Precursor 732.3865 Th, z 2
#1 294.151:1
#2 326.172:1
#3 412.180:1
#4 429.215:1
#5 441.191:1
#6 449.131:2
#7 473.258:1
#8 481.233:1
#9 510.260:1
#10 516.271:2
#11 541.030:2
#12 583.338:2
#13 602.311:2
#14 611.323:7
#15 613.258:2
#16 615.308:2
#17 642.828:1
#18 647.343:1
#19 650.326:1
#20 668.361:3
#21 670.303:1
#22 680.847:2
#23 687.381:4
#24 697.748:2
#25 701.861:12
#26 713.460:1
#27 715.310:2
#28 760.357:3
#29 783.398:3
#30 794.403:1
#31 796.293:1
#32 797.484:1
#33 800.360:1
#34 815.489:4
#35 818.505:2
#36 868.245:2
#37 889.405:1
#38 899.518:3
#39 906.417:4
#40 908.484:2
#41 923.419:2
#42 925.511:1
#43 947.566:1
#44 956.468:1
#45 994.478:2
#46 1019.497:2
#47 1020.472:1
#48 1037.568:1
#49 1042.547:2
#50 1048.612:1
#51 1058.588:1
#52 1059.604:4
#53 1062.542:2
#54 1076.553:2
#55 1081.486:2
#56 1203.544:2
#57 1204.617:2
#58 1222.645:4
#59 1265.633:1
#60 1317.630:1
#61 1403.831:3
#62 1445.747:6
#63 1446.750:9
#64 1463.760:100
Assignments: 815.489 -> y7, 1058.588 -> y9 +NE, 611.323 -> y10++ +Y, 906.417 -> b7, 1019.497 -> b8 +L, 510.260 -> b8++, 797.484 -> y7-H2O, 1204.617 -> y10-NH3, 602.311 -> y10-H2O++, 760.357 -> b6-NH3, 889.405 -> b7-NH3, 650.326 -> b11-H2O++, 1463.760 -> prec
Top hit: EIYNEKELLQGK
Reliability: 90%
Other contenders: none
Mods: none
Chemical formula: C65H106N16O22
Precursor mass error: -5.7 ppm
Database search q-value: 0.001
Source protein: Eukaryotic translation initiation factor 3 subunit E (EIF3E, P60228)
Species: Homo sapiens
Precursor neutral mass: 1462.758 Da

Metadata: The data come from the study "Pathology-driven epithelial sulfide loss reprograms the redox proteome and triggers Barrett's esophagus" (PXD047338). Sample organism: Homo sapiens. Conditions of this sample: material: esophageal biopsy. Digested with trypsin. Measurements were performed with timsTOF Pro 2 as the instrument.